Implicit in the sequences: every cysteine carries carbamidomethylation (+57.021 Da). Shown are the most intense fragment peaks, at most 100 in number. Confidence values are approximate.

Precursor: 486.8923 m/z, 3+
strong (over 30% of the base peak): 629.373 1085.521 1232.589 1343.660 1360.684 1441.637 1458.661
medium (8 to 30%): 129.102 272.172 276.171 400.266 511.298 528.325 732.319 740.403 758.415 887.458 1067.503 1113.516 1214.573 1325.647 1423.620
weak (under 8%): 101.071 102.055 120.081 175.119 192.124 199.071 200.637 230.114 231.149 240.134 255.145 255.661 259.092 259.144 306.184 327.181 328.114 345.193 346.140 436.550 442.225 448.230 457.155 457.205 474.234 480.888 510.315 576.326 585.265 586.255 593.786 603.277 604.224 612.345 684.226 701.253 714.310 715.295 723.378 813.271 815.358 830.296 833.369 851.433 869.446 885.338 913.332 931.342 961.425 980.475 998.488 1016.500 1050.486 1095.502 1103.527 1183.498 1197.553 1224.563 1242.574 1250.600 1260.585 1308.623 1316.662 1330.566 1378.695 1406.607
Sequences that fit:
1. KFS(ph)EEETQKPR | secure, 99%
Molecular formula: C59H96N17O24P | Calculated monoisotopic mass: 1457.6552 Da | Precursor mass error: -0.1 ppm | Matched intensity: 54% | Backbone bonds with an ion: 10 of 10 | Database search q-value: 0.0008 | Protein's organism: Exaiptasia diaphana | Order taken from the database: none
Peak labels: 101.071 [Imm-Q]; 102.055 [Imm-E]; 120.081 [Imm-F]; 175.119 [y1]; 192.124 [y3-17(2+)]; 200.637 [y3(2+)]; 230.114 [int. TQ]; 255.145 [y2-17]; 259.092 [int. EE]; 259.144 [b2-17]; 272.172 [y2]; 276.171 [b2]; 306.184 [y5-18(2+)]; 345.193 [b3-98]; 400.266 [y3]; 474.234 [b4-98]; 480.888 [p-18(3+)]; 510.315 [y4-18]; 511.298 [y4-17]; 528.325 [y4]; 593.786 [b10-98(2+)]; 603.277 [b5-98]; 612.345 [y5-17]; 629.373 [y5]; 684.226 [b5-17]; 701.253 [b5]; 732.319 [b6-98]; 740.403 [y6-18]; 758.415 [y6]; 813.271 [b6-17]; 830.296 [b6]; 833.369 [b7-98]; 869.446 [y7-18]; 887.458 [y7]; 913.332 [b7-18]; 931.342 [b7]; 961.425 [b8-98]; 998.488 [y8-18]; 1016.500 [y8]; 1085.521 [y9-98]; 1183.498 [y9]; 1232.589 [y10-98]; 1330.566 [y10]; 1458.661 [p]

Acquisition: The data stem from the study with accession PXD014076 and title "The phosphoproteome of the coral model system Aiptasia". Organism of origin: Exaiptasia diaphana. Protease for the digest: trypsin. Fragment peaks have been charge-reduced to 1+ wherever their charge could be determined.